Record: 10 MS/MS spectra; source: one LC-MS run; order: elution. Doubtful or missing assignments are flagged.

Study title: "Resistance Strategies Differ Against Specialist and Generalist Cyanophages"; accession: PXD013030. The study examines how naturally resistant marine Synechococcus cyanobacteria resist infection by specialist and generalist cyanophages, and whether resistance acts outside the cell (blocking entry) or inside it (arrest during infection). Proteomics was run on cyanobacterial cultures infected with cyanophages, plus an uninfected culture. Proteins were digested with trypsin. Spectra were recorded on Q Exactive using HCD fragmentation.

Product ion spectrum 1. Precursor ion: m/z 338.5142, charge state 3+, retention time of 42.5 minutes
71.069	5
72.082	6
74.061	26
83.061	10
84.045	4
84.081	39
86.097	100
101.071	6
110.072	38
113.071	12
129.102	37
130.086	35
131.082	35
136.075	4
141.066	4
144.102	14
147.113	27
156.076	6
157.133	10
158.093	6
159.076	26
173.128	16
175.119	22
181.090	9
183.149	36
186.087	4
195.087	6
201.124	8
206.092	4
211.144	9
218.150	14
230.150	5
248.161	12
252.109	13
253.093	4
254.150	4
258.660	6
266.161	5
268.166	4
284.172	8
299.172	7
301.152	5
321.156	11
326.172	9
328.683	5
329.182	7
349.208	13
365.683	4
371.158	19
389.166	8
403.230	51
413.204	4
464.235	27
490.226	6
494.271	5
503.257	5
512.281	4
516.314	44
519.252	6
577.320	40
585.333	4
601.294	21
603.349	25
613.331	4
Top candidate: HNHLLDHK, 0.99
Fragment annotation: 86.097 immonium L/I, 84.081 immonium K-NH3, 110.072 immonium H, 129.102 y1-H2O, 130.086 y1-NH3, 147.113 y1, 74.061 y1++, 371.158 b3-H2O, 252.109 b2, 389.166 b3, 284.172 y2, 195.087 b3++, 266.161 y2-H2O, 494.271 y4-H2O, 365.683 b6++, 512.281 y4

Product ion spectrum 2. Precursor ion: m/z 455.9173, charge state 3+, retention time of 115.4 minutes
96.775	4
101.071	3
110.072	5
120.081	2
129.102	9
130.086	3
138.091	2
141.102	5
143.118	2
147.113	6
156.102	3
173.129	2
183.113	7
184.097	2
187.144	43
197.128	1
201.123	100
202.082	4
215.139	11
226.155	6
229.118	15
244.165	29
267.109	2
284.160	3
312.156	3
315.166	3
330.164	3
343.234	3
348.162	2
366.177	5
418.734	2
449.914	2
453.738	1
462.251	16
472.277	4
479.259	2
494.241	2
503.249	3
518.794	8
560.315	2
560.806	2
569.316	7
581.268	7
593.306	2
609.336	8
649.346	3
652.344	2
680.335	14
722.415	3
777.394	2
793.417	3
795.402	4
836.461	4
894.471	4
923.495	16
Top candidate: no peptide assigned

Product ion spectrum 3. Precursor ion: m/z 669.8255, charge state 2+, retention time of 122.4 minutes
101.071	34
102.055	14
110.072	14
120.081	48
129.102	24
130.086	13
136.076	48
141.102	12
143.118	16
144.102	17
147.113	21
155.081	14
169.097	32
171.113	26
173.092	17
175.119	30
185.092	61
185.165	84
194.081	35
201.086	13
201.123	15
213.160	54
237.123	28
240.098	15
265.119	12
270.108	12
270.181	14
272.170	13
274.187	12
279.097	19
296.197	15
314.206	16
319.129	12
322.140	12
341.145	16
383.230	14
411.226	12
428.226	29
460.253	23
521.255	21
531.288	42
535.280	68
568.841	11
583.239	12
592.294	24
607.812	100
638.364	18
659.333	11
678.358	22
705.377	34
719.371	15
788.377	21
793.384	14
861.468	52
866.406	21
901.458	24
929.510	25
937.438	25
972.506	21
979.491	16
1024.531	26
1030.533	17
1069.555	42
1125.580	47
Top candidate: YDMGGSAAVIGAAR, 0.60
Fragment annotation: 136.076 immonium Y, 175.119 y1, 428.226 y10-NH3++, 929.510 y11, 279.097 b2

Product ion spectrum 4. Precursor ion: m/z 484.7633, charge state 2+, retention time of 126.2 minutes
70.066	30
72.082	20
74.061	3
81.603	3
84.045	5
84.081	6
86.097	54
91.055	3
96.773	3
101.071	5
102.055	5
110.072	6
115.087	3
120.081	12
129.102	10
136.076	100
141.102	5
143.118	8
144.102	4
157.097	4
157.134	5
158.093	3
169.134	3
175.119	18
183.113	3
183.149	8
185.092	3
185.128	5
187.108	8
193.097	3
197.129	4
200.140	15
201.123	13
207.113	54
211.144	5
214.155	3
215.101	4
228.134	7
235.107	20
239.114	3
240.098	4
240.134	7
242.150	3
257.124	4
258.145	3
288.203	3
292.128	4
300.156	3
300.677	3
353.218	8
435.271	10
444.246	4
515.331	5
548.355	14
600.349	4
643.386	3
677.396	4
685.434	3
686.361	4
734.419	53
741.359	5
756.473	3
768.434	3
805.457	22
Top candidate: YAGEIFLR, 0.99
Fragment annotation: 136.076 immonium Y, 207.113 a2, 86.097 immonium L/I, 734.419 y6, 805.457 y7, 235.107 b2, 175.119 y1, 548.355 y4, 120.081 immonium F, 435.271 y3, 102.055 immonium E, 84.045 immonium E-H2O, 677.396 y5, 292.128 b3, 288.203 y2, 300.156 int. GEI, 158.093 y1-NH3

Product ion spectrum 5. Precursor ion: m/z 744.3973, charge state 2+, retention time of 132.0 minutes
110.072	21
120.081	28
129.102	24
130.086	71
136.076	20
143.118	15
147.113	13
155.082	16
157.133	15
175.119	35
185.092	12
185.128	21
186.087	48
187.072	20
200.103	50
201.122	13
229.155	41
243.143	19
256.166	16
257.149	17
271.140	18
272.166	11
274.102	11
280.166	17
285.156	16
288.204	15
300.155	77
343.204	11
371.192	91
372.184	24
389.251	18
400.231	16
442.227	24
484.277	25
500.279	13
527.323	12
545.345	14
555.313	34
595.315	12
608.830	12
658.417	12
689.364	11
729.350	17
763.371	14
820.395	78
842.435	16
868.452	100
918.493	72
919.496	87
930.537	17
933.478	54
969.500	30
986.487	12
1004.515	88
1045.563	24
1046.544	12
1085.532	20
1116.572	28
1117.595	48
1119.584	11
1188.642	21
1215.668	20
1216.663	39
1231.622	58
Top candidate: DALAIAIGTSHGAYK, 0.99
Fragment annotation: 371.192 b4, 1004.515 y10, 820.395 y8, 300.155 b3, 130.086 y1-NH3, 933.478 y9, 1117.595 y11, 555.313 b6, 484.277 b5, 129.102 y1-H2O, 110.072 immonium H, 1188.642 y12, 187.072 b2, 136.076 immonium Y, 256.166 int. ALA, 763.371 y7, 147.113 y1, 527.323 a6, 272.166 int. IGT

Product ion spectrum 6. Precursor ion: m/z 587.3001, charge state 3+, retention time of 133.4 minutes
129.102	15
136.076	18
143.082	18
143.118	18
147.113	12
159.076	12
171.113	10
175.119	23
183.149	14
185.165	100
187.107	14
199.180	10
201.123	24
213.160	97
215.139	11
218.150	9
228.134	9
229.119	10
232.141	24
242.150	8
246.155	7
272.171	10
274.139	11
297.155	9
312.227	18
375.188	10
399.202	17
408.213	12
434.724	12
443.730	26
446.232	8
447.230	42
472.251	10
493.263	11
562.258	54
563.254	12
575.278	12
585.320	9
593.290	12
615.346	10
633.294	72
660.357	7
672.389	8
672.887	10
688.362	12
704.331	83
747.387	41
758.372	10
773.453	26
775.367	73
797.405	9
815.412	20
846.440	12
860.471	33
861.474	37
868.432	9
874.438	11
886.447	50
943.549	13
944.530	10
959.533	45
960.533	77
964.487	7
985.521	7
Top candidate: SK(cm)TPLTEAVAAADSQGR, 0.70
Fragment annotation: 704.331 y7, 775.367 y8, 633.294 y6, 562.258 y5, 886.447 b8, 447.230 y4, 443.730 b8++, 232.141 y2, 175.119 y1, 815.412 b7, 143.118 int. AV-CO, 143.082 int. AA, 399.202 b7-H2O++, 408.213 b7++, 563.254 y5 13C, 434.724 b8-H2O++, 215.139 int. LT, 874.438 y9, 274.139 b2, 493.263 b9++, 375.188 b3, 171.113 int. AV, 868.432 b8-H2O, 797.405 b7-H2O, 585.320 b5, 242.150 int. AVA, 985.521 b9

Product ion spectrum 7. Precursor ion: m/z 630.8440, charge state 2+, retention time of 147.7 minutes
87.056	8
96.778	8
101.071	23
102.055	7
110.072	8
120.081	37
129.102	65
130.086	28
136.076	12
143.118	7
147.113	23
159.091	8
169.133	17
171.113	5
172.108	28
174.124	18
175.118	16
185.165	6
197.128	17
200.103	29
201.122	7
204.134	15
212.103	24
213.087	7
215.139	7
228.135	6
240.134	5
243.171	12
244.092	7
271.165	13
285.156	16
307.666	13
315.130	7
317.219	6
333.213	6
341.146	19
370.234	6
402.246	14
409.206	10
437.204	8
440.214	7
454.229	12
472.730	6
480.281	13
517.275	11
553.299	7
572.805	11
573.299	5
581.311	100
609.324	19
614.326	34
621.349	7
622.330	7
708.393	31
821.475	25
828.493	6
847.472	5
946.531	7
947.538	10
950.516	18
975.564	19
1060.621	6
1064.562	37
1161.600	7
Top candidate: VPNELVEFSVK, 0.99
Fragment annotation: 581.311 y10++, 129.102 y1-H2O, 120.081 immonium F, 1064.562 y9, 708.393 y6, 130.086 y1-NH3, 821.475 y7, 212.103 int. PN, 147.113 y1, 609.324 y5, 341.146 int. PNE, 950.516 y8, 197.128 b2, 169.133 a2, 480.281 y4, 454.229 int. PNEL, 87.056 immonium N, 553.299 b5, 440.214 b4, 102.055 immonium E, 622.330 parent-NH3++, 244.092 int. NE, 333.213 y3

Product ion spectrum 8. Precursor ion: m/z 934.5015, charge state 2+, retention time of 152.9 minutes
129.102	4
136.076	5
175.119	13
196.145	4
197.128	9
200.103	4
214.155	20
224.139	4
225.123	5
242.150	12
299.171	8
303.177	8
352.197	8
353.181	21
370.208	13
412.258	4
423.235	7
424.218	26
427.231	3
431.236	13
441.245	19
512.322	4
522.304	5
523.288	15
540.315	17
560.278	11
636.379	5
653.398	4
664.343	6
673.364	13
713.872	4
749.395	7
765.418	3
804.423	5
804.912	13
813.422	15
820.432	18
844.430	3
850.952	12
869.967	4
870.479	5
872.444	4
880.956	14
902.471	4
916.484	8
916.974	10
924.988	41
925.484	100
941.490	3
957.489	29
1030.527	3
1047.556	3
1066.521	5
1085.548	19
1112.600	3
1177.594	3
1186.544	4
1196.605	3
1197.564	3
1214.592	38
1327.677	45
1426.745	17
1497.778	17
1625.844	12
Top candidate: QLQAVIEQHFLEQGAR as its M+1 isotope, 0.99
Fragment annotation: 925.484 parent-NH3++, 1327.677 y11, 924.988 parent-H2O++, 1214.592 y10, 957.489 y8, 424.218 b4-NH3, 353.181 b3-NH3, 214.155 a2, 1085.548 y9, 441.245 b4, 820.432 y7, 1426.745 y12, 1497.778 y13, 540.315 b5, 523.288 b5-NH3, 813.422 y14++, 370.208 b3, 804.912 y14-NH3++, 431.236 y4, 175.119 y1, 673.364 y6, 1625.844 y14, 242.150 b2, 560.278 y5, 299.171 int. QAV, 303.177 y3, 352.197 b3-H2O, 423.235 b4-H2O, 749.395 y13++, 664.343 y11++, 870.479 y15++ 13C, 522.304 b5-H2O, 804.423 y14-H2O++, 225.123 b2-NH3, 636.379 b6-NH3, 200.103 int. QA, 653.398 b6, 512.322 a5, 713.872 y12++, 412.258 int. LQAV, 869.967 y15++, 224.139 b2-H2O, 1047.556 b9, 1197.564 y10-NH3, 1030.527 b9-NH3, 765.418 b7-NH3, 1177.594 b10-NH3

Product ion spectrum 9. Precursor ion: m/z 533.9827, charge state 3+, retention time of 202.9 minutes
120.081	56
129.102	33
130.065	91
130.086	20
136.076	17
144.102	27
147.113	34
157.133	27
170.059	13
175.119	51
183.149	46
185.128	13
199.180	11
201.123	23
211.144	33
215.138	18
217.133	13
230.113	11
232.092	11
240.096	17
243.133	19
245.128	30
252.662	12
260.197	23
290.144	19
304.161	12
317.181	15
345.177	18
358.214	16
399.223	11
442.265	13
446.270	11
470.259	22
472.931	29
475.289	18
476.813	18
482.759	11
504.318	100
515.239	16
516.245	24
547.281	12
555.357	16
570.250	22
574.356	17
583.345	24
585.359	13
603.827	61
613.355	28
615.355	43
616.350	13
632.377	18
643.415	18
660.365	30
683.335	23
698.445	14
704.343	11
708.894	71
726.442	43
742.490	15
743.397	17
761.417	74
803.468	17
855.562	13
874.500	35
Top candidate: LK(cm)ELALLEQPFIK, 0.70
Fragment annotation: 504.318 y4, 761.417 y6, 120.081 immonium F, 615.355 y5-NH3, 726.442 b6, 874.500 y7, 147.113 y1, 129.102 y1-H2O, 613.355 b5, 260.197 y2, 130.086 y1-NH3, 632.377 y5, 358.214 int. PFI, 698.445 a6, 616.350 y5-NH3 13C, 585.359 a5, 252.662 y4++

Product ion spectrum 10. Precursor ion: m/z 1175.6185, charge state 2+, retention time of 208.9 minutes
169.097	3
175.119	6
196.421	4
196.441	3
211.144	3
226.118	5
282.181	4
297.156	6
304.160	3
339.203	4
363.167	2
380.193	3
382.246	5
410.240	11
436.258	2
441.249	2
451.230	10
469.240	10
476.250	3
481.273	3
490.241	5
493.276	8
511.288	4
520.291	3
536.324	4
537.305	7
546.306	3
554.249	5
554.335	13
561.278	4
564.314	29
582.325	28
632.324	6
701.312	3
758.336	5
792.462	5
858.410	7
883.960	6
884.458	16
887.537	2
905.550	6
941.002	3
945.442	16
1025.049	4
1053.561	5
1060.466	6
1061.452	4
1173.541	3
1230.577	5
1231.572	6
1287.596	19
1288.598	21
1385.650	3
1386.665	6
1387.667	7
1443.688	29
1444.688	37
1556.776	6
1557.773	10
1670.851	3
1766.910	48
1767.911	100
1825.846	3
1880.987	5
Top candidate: ATAGPALPLIGVGGIDSPEAAWER as its M+2 isotope, 0.99
Fragment annotation: 1767.911 y17 13C, 1766.910 y17, 1444.688 y14 13C, 564.314 b7-H2O, 1443.688 y14, 582.325 b7, 1288.598 y12 13C, 1287.596 y12, 945.442 y8, 884.458 y17++ 13C, 554.335 a7, 451.230 b6-H2O, 1557.773 y15 13C, 469.240 b6, 1387.667 y13 13C, 858.410 y7, 1386.665 y13, 297.156 int. AGPA, 175.119 y1, 1060.466 y9, 1231.572 y11 13C, 1556.776 y15, 883.960 y17++, 905.550 b10, 1230.577 y11, 792.462 b9, 226.118 b3-H2O, 490.241 y3, 282.181 int. PAL, 561.278 y4, 339.203 int. GPAL, 380.193 b5-H2O, 211.144 int. LP, 169.097 int. PA, 304.160 y2, 441.249 a6, 887.537 b10-H2O